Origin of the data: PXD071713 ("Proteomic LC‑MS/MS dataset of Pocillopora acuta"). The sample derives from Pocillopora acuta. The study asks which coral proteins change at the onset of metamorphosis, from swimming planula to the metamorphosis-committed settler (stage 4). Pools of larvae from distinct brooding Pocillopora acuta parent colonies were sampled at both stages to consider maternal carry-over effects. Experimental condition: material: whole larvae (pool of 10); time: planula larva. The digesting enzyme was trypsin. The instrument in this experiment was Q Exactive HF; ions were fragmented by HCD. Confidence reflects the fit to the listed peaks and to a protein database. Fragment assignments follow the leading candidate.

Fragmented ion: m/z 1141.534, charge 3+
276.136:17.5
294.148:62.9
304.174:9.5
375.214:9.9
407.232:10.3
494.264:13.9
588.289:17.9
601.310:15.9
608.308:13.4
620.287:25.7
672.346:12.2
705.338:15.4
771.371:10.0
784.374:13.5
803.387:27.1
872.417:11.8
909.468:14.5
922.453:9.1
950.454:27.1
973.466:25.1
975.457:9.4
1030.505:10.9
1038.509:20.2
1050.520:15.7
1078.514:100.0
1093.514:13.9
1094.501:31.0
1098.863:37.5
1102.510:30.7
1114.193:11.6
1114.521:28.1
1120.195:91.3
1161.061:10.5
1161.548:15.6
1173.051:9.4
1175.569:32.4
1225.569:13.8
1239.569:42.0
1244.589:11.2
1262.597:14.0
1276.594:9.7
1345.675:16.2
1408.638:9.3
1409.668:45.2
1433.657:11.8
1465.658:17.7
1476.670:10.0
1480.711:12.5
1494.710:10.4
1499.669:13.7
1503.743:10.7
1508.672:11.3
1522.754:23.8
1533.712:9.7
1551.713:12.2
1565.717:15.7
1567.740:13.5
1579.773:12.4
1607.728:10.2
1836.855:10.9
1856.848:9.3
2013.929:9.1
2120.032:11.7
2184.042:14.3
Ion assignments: [(294.148, "y2"), (407.232, "y3"), (494.264, "y4"), (608.308, "y5"), (771.371, "y6"), (872.417, "y7"), (973.466, "y8"), (1102.510, "y9"), (1239.569, "y10"), (620.287, "y10^2"), (1480.711, "y13"), (1567.740, "y14"), (784.374, "y14^2"), (1173.051, "y21^2"), (304.174, "b2"), (375.214, "b3"), (601.310, "b5"), (672.346, "b6"), (803.387, "b7"), (950.454, "b8"), (1078.514, "b9"), (1175.569, "b10"), (588.289, "b10^2"), (1262.597, "b11"), (1409.668, "b12"), (705.338, "b12^2"), (1522.754, "b13"), (1579.773, "b14"), (2013.929, "b18"), (2184.042, "b20"), (1225.569, "b22^2"), (1508.672, "b27^2"), (276.136, "y2-18"), (909.468, "y8-64"), (1038.509, "y9-64"), (1345.675, "y12-64"), (1503.743, "y14-64"), (1836.855, "y17-64"), (1551.713, "y28-17^2"), (1244.589, "b11-18"), (2120.032, "b20-64"), (1499.669, "b27-18^2"), (1050.520, "a9"), (1120.195, "parent-64^3")]
Best hit: FRAPEAMFQPSFLGM(ox)ESAGIHETTYNSIM(ox)K [99%]
Molecular formula: C151H228N38O47S3 | Intensity explained: 77% | Cleavages seen: 24 of 29 | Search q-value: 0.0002 | Neutral mass: 3421.580 Da